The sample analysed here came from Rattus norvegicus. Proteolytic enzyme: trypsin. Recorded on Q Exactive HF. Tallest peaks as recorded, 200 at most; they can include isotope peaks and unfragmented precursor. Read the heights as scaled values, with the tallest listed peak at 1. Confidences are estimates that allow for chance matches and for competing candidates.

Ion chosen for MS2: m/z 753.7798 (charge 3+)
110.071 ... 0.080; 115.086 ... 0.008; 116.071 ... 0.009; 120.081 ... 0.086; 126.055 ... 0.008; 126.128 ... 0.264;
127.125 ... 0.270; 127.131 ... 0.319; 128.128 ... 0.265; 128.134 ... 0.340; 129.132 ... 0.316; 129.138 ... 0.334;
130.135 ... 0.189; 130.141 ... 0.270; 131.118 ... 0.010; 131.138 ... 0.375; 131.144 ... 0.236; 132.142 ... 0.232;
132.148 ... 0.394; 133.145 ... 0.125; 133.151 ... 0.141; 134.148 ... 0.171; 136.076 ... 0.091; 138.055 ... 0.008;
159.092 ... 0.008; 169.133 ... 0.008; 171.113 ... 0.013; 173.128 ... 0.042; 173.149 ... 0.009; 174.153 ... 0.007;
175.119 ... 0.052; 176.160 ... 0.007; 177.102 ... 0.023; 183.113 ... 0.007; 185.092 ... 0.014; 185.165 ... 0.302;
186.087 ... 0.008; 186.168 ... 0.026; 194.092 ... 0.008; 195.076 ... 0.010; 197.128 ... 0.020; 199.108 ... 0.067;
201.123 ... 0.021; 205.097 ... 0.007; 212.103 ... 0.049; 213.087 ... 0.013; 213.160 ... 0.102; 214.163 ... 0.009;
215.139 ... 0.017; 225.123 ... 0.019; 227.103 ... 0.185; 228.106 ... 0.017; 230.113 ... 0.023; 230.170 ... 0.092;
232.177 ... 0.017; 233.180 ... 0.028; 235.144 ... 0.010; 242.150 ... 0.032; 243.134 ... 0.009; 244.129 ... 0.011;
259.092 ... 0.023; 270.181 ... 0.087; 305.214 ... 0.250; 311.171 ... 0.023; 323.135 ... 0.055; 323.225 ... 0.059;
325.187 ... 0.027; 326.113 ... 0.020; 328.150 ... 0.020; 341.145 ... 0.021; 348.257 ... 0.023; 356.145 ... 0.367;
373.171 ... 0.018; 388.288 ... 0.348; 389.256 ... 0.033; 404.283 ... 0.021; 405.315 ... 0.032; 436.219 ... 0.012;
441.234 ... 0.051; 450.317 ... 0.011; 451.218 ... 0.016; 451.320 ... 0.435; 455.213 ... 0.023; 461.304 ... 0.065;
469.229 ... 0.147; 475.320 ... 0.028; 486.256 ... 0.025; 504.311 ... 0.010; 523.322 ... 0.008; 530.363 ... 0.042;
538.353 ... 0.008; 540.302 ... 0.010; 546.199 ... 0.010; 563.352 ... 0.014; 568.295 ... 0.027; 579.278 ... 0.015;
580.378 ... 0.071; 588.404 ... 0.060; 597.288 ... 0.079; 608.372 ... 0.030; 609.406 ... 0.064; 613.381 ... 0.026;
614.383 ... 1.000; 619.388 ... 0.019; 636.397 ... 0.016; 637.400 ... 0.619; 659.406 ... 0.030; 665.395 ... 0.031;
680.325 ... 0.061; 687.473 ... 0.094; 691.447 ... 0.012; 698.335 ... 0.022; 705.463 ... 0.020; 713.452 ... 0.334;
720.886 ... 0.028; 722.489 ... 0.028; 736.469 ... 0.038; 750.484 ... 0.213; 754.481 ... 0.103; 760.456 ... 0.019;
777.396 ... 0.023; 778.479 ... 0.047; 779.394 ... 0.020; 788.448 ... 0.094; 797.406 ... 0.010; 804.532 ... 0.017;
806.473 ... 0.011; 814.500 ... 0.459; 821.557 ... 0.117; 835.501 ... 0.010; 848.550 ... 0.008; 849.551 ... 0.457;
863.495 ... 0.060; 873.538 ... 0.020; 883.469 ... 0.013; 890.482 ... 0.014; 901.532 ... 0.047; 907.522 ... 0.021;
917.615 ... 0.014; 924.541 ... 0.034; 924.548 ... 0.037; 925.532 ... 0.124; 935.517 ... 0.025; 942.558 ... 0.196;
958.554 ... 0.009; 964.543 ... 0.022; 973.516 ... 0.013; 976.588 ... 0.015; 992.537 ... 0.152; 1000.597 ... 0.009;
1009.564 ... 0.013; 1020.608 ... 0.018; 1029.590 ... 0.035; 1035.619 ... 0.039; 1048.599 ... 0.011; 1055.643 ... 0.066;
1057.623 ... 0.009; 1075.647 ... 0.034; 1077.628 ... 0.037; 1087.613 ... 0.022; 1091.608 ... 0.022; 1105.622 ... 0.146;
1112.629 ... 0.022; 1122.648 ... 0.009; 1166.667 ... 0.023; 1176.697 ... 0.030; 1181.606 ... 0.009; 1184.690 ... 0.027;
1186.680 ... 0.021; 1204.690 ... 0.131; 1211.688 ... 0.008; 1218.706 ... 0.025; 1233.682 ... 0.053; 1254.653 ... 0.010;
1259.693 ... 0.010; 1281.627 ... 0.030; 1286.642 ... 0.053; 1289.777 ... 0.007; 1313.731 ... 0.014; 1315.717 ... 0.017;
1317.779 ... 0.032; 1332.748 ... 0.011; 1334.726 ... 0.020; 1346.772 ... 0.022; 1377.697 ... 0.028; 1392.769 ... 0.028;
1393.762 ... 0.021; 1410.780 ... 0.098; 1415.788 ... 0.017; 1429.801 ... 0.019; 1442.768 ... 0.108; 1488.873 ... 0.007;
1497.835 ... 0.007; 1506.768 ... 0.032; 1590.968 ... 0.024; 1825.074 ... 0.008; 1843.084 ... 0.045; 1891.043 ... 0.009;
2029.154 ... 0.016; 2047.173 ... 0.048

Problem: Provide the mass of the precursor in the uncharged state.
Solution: 2258.318 Da, the result of (m/z minus 1.00728) times 3.

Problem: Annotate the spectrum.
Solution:
* 451.320 = y1 +K(tmtpro)
* 614.383 = y2 +Y
* 713.452 = y3 +V
* 814.500 = y4 +T
* 942.558 = y5 +Q
* 1055.643 = y6 +I
* 1184.690 = y7 +E
* 1313.731 = y8 +E
* 1410.780 = y9 +P
* 1843.084 = y10 +K(tmtpro)
* 2047.173 = y12 +GF
* 213.160 = b2 +VI
* 270.181 = b3 +G
* 849.551 = b5 +FK(tmtpro)
* 1075.647 = b7 +PE
* 1204.690 = b8 +E
* 1317.779 = b9 +I
* 924.548 = y5-H2O
* 925.532 = y5-NH3
* 1166.667 = y7-H2O
* 1392.769 = y9-H2O
* 1825.074 = y10-H2O
* 2029.154 = y12-H2O
* 1186.680 = b8-H2O
* 185.165 = a2
* 821.557 = a5
* 1176.697 = a8
* 1289.777 = a9
* 171.113 = int(IG)
* 173.128 = int(TV-CO)
* 177.102 = int(GF-CO)
* 183.113 = int(TV-H2O)
* 199.108 = int(PE-CO)
* 201.123 = int(TV)
* 205.097 = int(GF)
* 212.103 = int(QT-H2O)
* 215.139 = int(EI-CO)
* 225.123 = int(EI-H2O)
* 227.103 = int(PE)
* 230.113 = int(QT)
* 242.150 = int(IQ)
* 243.134 = int(EI)
* 259.092 = int(EE)
* 356.145 = int(PEE)
* 469.229 = int(PEEI)
* 530.363 = int(K(tmtpro)P)
* 580.378 = int(FK(tmtpro))
* 597.288 = int(PEEIQ)
* 637.400 = int(GFK(tmtpro))
* 659.406 = int(K(tmtpro)PE)
* 698.335 = int(PEEIQT)
* 750.484 = int(IGFK(tmtpro))
* 788.448 = int(K(tmtpro)PEE)
* 806.473 = int(FK(tmtpro)PE)
* 120.081 = immonium F
* 136.076 = immonium Y
* 305.214 = intact tag
* 126.128 = tag reporter
* 127.125 = tag reporter
* 127.131 = tag reporter
* 128.128 = tag reporter
* 128.134 = tag reporter
* 129.132 = tag reporter
* 129.138 = tag reporter
* 130.135 = tag reporter
* 130.141 = tag reporter
* 131.138 = tag reporter
* 131.144 = tag reporter
* 132.142 = tag reporter
* 132.148 = tag reporter
* 133.145 = tag reporter
* 133.151 = tag reporter
* 134.148 = tag reporter
* 186.168 = a2 M+1
* 214.163 = b2 M+1
* 228.106 = int(PE) M+1
* 1393.762 = y9-H2O M+1

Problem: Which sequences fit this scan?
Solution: VIGFK(tmtpro)PEEIQTVYK(tmtpro)
Certainty: very strong

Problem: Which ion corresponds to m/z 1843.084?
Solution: mz=1843.084; ion=y10; description=the last 10 residues (KPEEIQTVYK), charge 1+

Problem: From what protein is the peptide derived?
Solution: Unconventional myosin-Id (Myo1d, Q63357), residues 256 to 269.